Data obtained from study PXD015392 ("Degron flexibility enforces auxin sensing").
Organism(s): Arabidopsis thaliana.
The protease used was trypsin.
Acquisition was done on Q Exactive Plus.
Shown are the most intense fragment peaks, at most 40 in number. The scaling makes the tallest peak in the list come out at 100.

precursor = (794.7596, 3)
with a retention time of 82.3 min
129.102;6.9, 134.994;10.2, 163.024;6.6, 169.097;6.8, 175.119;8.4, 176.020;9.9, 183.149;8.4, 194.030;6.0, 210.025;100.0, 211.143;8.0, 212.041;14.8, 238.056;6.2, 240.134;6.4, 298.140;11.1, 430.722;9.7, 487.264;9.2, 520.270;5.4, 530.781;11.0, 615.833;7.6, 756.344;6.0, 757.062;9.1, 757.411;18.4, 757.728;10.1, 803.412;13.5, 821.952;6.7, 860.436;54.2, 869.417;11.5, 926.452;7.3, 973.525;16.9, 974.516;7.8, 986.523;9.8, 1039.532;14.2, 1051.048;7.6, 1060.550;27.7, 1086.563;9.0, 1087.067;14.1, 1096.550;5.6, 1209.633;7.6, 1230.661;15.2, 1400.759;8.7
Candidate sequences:
1. LPAESELELGLGLSLGGGAWKER	99%
PTMs: none; Monoisotopic mass: 2381.2591 Da; Share of listed intensity explained: 57%; Bond coverage: 15 of 22
What each peak is: 169.097 [PA internal], 175.119 [y1], 183.149 [a2], 211.143 [b2], 298.140 [PAE internal], 430.722 [y8 2+], 487.264 [y9 2+], 530.781 [y10 2+], 615.833 [y12 2+], 757.062 [y22 3+], 803.412 [y7], 821.952 [y16 2+], 860.436 [y8], 869.417 [b8], 973.525 [y9], 986.523 [y19 2+], 1039.532 [b10], 1051.048 [y20 2+], 1060.550 [y10], 1086.563 [y21 2+], 1087.067 [y21 2+ 13C], 1209.633 [b12], 1230.661 [y12], 1400.759 [y14]